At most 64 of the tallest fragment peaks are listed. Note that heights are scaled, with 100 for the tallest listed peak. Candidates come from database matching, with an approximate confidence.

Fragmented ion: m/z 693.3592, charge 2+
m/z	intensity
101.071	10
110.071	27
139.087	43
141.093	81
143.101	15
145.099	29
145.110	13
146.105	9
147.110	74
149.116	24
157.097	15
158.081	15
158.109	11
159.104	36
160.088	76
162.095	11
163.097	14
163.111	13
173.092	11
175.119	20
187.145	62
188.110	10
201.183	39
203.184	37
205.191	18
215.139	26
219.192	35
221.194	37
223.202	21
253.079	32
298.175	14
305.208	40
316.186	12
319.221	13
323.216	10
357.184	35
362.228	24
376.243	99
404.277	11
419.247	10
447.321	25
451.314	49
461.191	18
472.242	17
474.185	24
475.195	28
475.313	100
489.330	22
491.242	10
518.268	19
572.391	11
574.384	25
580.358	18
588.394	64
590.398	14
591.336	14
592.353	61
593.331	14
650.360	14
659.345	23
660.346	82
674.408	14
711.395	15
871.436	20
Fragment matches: y_1 451.314, y_2 580.358, y_3 711.395, y_4 871.436, b_2 215.139, b_3 316.186, y_5-18(2+) 491.242, b_3-18 298.175, a_2 187.145, imm Q 101.071
Assignment: TITAQC(+57.02)MEK(+304.21)
Conf.: 90%
Lower-ranked matches: none
PTMs: carbamidomethylation on C6 and an iTRAQ 8-plex tag on K9
Elemental formula: C50[13C]7H100N15[15N]O19S2
Calculated monoisotopic mass: 1384.6997 Da
Precursor error: +3.0 ppm
Source protein: Putative von Willebrand factor A domain-containing protein 5A-like (C7M84_012301, A0A423SZ43)
Neutral mass: 1384.704 Da

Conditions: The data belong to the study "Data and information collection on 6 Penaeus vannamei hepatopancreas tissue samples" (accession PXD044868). Origin (species): Penaeus vannamei. Sample conditions: material: hepatopancreas; treatment: white spot syndrome virus infection; time: 12 h post infection. Proteins were cut into peptides with trypsin. The data come from Q Exactive HF.